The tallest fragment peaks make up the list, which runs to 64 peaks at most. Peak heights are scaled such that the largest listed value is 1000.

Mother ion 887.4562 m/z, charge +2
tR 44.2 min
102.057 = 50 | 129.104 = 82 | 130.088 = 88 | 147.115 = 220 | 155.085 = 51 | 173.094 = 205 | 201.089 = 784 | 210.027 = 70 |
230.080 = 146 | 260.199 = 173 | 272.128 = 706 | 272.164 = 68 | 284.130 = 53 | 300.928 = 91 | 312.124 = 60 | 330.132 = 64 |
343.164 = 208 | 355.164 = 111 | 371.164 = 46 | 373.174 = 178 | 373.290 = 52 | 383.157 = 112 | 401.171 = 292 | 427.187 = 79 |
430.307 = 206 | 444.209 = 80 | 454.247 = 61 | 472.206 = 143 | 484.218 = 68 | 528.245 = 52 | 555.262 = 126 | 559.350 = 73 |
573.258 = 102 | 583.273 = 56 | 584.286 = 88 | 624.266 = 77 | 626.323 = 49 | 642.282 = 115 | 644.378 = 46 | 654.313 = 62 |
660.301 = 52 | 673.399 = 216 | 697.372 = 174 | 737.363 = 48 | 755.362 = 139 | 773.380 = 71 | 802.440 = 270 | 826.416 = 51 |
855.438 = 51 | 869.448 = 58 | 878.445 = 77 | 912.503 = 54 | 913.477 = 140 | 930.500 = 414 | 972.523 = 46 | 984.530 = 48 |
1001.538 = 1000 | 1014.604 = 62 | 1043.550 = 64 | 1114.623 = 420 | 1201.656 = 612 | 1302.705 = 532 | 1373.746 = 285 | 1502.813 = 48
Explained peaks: y1 147.115, y2 260.199, y3 373.290, y4 430.307, y5 559.350, y6 673.399, y7 802.440, y8 930.500, y9 1001.538, y10 1114.623, y11 1201.656, y12 1302.705, y13 1373.746, b2 201.089, b3 272.128, b4 401.171, b5 472.206, b6 573.258, b8 773.380, y1-H2O 129.104, y1-NH3 130.088, y8-NH3 913.477, b4-H2O 383.157, b7-H2O 642.282, b8-H2O 755.362, a2 173.094, a4 373.174, precursor-H2O++ 878.445, int. SLA 272.164, int. EAE-H2O 312.124, int. EAE 330.132, imm E 102.057
Peptide candidates: {"AEAEATSLAQENEGLIK": "high, 99%"}
Mods: none
Chemical formula: C74H124N20O30
Calculated mass: 1772.8792 Da
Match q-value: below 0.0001
Residues the ladder does not order: A1-E2

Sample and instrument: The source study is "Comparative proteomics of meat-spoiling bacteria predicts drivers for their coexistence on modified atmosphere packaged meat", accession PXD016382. Sample conditions: material: bacterial cells; medium: meat simulation medium; time: exponential growth phase. Enzyme used for proteolysis: trypsin. Acquisition details: instrument Q Exactive HF-X, fragmentation HCD.